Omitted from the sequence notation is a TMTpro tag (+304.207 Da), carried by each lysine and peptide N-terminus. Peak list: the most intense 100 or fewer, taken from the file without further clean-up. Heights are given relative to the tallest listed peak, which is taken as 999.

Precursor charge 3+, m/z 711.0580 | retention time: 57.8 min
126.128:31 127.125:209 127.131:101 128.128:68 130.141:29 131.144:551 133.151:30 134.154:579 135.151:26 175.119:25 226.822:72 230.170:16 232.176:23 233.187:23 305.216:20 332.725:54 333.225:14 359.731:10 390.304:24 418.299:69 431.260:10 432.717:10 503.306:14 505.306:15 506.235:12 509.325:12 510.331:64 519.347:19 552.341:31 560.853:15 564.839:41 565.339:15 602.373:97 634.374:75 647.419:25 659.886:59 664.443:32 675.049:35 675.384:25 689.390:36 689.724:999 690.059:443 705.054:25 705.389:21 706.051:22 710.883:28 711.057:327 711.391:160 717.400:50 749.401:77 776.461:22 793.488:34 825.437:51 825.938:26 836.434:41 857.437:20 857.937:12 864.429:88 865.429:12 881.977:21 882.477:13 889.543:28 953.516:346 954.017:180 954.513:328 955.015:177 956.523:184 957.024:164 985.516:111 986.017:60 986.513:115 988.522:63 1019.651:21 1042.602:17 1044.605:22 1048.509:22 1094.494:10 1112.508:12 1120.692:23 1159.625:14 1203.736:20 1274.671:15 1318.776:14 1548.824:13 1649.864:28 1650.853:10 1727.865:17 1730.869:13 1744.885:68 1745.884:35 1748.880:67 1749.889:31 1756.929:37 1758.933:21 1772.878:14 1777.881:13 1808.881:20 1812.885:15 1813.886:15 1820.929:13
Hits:
1. LTDDDM(ox)TIIEGKR (0.99)
Modifications: oxidation on M6
Molecular formula: C78[13C]14H157N19[15N]4O31S
Matched intensity: 62%
Bonds covered: 10 of 12
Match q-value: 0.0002
Observed mass: 2130.152 Da
Order not fixed by the main ion series: G11-K12
Explained peaks:
y1: 175.119
y3: 664.443
y3++: 332.725
y4: 793.488
y6: 1019.651
y6++: 510.331
y7++: 560.853
y12++: 857.437
b1: 418.299
b2: 519.347
b3: 634.374
b4: 749.401
b5: 864.429
b7: 1112.508
y3-NH3: 647.419
y4-NH3: 776.461
y5-NH3: 889.543
y7-NH3++: 552.341
y8-CH4SO: 1203.736
y11-CH4SO: 1548.824
y12-CH4SO: 1649.864
y12-CH4SO++: 825.437
b7-CH4SO: 1048.509
b7-H2O: 1094.494
a1: 390.304
a5: 836.434
p-CH4SO+++: 689.724
p-H2O+++: 705.054
p+++: 711.057
intact tag: 305.216
reporter: 126.128
reporter: 127.125
reporter: 127.131
reporter: 128.128
reporter: 130.141
reporter: 131.144
reporter: 133.151
reporter: 134.154
reporter: 135.151
y3++ 13C: 333.225
p-CH4SO+++ 13C: 690.059
p-H2O+++ 13C: 705.389
p+++ 13C: 711.391
y12-CH4SO++ 13C: 825.938
y12++ 13C: 857.937
b5 13C: 865.429

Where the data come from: Digestion protease: trypsin. MS used: Orbitrap Fusion Lumos.